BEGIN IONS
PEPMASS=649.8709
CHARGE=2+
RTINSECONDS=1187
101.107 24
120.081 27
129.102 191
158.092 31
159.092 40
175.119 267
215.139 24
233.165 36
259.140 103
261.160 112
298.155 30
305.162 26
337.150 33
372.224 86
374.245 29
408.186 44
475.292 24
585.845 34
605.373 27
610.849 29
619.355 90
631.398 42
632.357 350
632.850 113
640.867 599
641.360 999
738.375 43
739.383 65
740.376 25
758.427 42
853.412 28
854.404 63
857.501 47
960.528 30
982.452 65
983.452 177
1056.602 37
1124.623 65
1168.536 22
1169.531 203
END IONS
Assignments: {"y1 +R": 175.119, "y5": 619.355, "y11++": 585.845, "b11": 1124.623, "y1-NH3": 158.092, "y2-NH3": 305.162, "y6-NH3": 758.427, "y7-NH3": 857.501, "y10-NH3": 1056.602, "b4-NH3": 337.150, "b5-NH3": 408.186, "b10-NH3": 960.528, "parent-H2O++": 640.867, "parent-NH3++": 641.360, "IF-CO internal": 233.165, "IF internal": 261.160, "immonium F": 120.081}
Candidate: QPAGAVRPSIFR, 90%
PTMs: none
Chemical formula: C58H95N19O15
Intensity explained: 58%
Backbone bonds with an ion: 3 of 11
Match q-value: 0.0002
Protein: alpha-L-fucosidase (Amuc_0392, B2UNB9)
Location: 497-508
Species: Akkermansia muciniphila

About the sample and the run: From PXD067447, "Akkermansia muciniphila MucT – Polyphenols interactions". Origin (species): Akkermansia muciniphila ATCC BAA-835. The sample: strain: MucT (ATCC BAA-835); material: cells; medium: basal medium; treatment: vehicle control; time: 12 h. Cleavage enzyme: trypsin. Instrument and fragmentation method: Orbitrap Exploris 480, HCD.